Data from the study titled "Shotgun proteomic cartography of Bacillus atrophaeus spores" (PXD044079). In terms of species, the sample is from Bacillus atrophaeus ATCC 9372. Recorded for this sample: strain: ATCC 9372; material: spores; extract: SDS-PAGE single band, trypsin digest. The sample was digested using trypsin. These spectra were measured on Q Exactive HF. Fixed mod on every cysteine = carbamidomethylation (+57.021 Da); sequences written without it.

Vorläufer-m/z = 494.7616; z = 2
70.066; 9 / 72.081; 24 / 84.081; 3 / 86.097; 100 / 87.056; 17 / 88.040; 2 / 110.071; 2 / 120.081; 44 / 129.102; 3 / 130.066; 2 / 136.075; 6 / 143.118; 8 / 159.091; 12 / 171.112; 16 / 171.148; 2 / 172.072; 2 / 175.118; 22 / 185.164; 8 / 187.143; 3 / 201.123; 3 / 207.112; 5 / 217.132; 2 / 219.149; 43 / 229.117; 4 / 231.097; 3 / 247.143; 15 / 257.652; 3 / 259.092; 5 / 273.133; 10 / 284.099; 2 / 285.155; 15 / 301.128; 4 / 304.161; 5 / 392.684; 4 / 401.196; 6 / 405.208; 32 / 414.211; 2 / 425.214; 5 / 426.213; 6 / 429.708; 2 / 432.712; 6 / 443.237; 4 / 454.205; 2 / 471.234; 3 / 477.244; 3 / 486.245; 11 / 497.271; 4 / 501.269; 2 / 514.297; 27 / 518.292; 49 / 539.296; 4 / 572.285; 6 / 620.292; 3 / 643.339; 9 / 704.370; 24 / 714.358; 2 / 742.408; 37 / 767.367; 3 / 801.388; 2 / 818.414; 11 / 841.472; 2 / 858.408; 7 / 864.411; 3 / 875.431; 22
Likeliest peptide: LGNWLTER (fairly high, 90%)
Modified residues: none
Molecular formula: C44H69N13O13
Monoisotopic mass: 987.5138 Da
Precursor mass error: -5.2 ppm
Intensity explained: 56%
Bonds covered: 7 of 7
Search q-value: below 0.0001
Organism: Bacillus atrophaeus
Measured neutral mass: 987.509 Da
Residues the ladder does not order: none
Ion assignments: Imm-L/I at 86.097; Imm-N at 87.056; a2+ at 143.118; Imm-W at 159.091; b2+ at 171.112; int(GN) at 172.072; y1+ at 175.118; int(TE) at 231.097; int(NW-CO) at 273.133; b3+ at 285.155; int(NW) at 301.128; y2+ at 304.161; y6-NH3++ at 401.196; y3+ at 405.208; int(NWL) at 414.211; y7-NH3++ at 429.708; a4+ at 443.237; b4-NH3+ at 454.205; b4+ at 471.234; prec-NH3++ at 486.245; y4-NH3+ at 501.269; y4+ at 518.292; y5+ at 704.370; y6-NH3+ at 801.388; y6+ at 818.414; y7-NH3+ at 858.408; y7+ at 875.431
Probably mixed in: FVVEPLER/2 at m/z 494.78, with b2+ at 247.143; y4+ at 514.297; y5+ at 643.339; y6+ at 742.408; y7+ at 841.472